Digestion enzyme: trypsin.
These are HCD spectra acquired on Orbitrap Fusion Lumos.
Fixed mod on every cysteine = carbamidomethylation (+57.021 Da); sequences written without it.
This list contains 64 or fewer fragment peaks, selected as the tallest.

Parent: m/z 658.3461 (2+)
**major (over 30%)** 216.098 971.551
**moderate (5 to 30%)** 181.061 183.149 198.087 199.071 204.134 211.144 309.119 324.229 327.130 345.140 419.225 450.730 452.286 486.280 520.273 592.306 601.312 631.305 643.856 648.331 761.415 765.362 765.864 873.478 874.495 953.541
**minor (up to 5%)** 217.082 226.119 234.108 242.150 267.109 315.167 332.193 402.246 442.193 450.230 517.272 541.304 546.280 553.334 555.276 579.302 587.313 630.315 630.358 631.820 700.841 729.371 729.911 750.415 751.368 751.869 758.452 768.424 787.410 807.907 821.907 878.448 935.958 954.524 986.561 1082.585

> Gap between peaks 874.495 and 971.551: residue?
A difference of 97.056 is observed; it matches proline (P), residue mass 97.053.

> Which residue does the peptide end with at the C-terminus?
Residue: lysine (K).

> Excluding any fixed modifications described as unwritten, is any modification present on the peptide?
Yes, this peptide has acetylation on the N-terminus.

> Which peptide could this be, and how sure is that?
[Acetyl]-SSQPLLQTSQGK [99%]

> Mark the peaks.
971.551 = y9 | 216.098 = internal SQ | 761.415 = y7 | 486.280 = y9++ | 198.087 = internal SQ-H2O | 520.273 = y5 | 648.331 = y6 | 874.495 = y8 | 199.071 = b2-H2O | 211.144 = internal PL | 183.149 = internal PL-CO | 631.305 = y6-NH3 | 204.134 = y2 | 419.225 = y4 | 327.130 = b3-H2O | 345.140 = b3 | 452.286 = internal QPLL | 324.229 = internal PLL | 953.541 = y9-H2O | 442.193 = b4 | 954.524 = y9-NH3 | 541.304 = y10-H2O++ | 555.276 = b5 | 332.193 = y3 | 226.119 = internal QP | 553.334 = internal PLLQT | 217.082 = b2 | 1082.585 = y10-NH3 | 242.150 = internal LQ | 315.167 = y3-NH3 | 630.315 = y6-H2O